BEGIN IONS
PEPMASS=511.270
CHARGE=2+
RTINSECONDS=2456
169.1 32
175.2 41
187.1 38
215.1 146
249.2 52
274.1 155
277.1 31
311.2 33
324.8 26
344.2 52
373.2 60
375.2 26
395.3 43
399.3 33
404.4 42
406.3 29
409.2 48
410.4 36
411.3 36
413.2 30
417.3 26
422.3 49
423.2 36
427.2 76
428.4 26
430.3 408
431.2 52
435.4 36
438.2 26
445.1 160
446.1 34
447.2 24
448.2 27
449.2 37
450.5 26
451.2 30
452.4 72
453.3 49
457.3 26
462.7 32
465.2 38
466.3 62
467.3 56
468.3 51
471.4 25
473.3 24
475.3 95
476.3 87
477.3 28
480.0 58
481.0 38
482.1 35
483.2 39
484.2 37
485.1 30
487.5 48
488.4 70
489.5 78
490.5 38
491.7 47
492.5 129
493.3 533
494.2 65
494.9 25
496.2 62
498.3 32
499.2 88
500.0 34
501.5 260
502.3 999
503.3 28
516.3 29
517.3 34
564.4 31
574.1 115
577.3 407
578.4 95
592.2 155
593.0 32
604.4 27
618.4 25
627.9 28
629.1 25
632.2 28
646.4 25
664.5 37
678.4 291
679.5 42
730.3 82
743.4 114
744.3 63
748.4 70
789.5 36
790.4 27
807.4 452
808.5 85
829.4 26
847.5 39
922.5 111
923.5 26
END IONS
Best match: VDETFGVVR - 99%
Formula: C45H72N12O15; Monoisotopic mass: 1020.5240 Da; Backbone bonds with an ion: 8 of 8; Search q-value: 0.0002; Measured neutral mass: 1020.525 Da; Residues the ladder does not order: none
Peak assignments: 175.2 = y_1, 187.1 = a_2, 215.1 = b_2, 274.1 = y_2, 344.2 = b_3, 373.2 = y_3, 413.2 = y_4-NH3, 427.2 = b_4-H2O, 430.3 = y_4, 431.2 = y_4 13C, 445.1 = b_4, 446.1 = b_4 13C, 502.3 = precursor-H2O 2+, 577.3 = y_5, 578.4 = y_5 13C, 592.2 = b_5, 593.0 = b_5 13C, 678.4 = y_6, 679.5 = y_6 13C, 730.3 = b_7-H2O, 748.4 = b_7, 807.4 = y_7, 808.5 = y_7 13C, 829.4 = b_8-H2O, 922.5 = y_8, 923.5 = y_8 13C

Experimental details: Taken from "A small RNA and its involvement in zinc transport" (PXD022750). Species sampled: Haloferax volcanii. Sample conditions: strain: H66; genotype: wild type; material: cells; extract: cytosolic fraction; medium: Hv-Ca medium with uracil; time: exponential phase (OD650 0.6-0.74). The digestion used trypsin. Fragmentation was carried out by CID, with LTQ Orbitrap Velos as the instrument. MS2 resolution: low (0.5 m/z tolerance).